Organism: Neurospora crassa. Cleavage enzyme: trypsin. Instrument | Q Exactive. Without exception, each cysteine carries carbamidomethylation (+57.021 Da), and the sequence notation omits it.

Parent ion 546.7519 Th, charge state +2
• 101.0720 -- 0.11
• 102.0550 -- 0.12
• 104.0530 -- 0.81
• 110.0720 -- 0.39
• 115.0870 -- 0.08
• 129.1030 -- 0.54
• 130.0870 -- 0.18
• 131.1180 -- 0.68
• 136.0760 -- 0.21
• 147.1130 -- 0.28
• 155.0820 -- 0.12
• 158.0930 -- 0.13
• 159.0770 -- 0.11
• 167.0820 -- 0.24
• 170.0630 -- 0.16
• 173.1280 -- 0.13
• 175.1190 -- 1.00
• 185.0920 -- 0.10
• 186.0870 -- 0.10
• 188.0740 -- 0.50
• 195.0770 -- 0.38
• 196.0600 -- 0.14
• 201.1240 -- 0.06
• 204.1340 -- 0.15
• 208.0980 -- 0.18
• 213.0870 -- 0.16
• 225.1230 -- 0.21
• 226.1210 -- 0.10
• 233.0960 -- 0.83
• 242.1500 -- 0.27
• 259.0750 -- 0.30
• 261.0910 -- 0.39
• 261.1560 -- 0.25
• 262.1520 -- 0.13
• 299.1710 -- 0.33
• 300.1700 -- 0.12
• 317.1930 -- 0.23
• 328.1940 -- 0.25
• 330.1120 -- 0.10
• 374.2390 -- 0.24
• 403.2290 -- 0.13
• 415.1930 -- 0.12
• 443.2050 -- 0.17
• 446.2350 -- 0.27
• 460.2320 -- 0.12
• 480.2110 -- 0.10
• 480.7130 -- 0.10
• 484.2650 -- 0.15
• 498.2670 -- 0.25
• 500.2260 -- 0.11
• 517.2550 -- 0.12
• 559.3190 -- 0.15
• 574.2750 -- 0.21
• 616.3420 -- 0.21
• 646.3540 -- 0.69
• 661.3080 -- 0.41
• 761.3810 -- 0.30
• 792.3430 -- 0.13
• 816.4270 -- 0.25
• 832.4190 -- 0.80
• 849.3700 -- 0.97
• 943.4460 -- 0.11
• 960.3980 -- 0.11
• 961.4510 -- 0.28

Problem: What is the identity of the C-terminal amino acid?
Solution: Arginine, written R.

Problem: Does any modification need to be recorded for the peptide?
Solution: No, nothing to report.

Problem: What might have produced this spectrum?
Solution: MEADSLEAAR, 0.99

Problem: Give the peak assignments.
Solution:
102.0550: Imm-E
104.0530: Imm-M
158.0930: y1-NH3
175.1190: y1
233.0960: a2
261.0910: b2
300.1700: y3-NH3
317.1930: y3
446.2350: y4
559.3190: y5
646.3540: y6
761.3810: y7
832.4190: y8
943.4460: y9-H2O
961.4510: y9

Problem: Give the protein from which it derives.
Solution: Cytochrome oxidase c assembly-domain-containing protein (NCU05551, Q7S712), residues 137 to 146.